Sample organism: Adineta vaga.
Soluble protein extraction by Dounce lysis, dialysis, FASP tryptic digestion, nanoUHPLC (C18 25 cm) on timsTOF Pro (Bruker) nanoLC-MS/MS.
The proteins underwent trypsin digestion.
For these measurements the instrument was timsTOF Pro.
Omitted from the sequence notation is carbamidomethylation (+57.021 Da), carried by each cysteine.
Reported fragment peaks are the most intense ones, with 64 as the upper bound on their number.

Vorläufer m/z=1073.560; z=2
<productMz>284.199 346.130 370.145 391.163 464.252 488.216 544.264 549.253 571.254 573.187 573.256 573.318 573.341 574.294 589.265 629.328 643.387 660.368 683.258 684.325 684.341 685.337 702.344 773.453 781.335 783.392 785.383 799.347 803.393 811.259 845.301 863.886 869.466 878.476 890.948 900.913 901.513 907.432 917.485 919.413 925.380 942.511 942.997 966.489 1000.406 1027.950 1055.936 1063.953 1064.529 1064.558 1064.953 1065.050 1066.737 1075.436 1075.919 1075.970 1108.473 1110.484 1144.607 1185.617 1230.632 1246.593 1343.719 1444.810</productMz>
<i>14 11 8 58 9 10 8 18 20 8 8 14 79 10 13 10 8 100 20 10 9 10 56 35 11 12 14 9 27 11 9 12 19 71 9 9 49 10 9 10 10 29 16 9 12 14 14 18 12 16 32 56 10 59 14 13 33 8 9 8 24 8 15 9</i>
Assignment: none found